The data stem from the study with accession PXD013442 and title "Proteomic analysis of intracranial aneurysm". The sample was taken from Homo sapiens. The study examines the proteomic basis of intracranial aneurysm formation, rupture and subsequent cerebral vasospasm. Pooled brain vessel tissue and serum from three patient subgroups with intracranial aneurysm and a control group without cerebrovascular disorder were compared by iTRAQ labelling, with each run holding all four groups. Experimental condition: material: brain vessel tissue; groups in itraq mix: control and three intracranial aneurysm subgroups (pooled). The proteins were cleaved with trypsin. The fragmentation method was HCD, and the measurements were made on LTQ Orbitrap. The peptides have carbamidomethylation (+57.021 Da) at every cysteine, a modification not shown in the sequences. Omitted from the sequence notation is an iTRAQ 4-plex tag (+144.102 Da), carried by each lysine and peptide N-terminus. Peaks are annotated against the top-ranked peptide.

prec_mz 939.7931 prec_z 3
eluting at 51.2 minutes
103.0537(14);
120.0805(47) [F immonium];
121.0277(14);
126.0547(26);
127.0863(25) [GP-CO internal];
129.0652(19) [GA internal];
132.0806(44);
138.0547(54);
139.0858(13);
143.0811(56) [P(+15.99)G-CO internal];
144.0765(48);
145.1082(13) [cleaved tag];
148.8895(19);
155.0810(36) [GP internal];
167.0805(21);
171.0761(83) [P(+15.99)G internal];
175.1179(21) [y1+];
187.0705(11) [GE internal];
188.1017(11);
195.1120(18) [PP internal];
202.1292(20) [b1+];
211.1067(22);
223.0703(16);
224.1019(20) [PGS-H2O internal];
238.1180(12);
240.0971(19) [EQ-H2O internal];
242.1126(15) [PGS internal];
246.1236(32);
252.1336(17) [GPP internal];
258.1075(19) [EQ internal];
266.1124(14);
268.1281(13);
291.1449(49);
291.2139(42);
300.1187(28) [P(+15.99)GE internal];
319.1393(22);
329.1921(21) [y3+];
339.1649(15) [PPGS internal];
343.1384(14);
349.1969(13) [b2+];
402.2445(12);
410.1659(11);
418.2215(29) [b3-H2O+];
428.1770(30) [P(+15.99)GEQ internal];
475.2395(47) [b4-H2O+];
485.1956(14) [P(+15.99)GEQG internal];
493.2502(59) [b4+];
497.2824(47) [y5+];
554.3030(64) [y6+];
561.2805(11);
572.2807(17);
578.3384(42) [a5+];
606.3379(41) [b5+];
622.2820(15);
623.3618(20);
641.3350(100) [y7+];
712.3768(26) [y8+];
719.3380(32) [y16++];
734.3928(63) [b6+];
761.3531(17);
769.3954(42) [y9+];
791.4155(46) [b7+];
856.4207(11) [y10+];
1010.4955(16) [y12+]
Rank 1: GFSGLQGPPGPPGSP(+15.99)GEQGPSGASGPAGPR (possible, 55%); or GFSGLQGPP(+15.99)GPPGSPGEQGPSGASGPAGPR (unlikely, 10%); or GFSGLQGPPGPP(+15.99)GSPGEQGPSGASGPAGPR (unlikely, 5%)
Same sequence; the site is what is uncertain.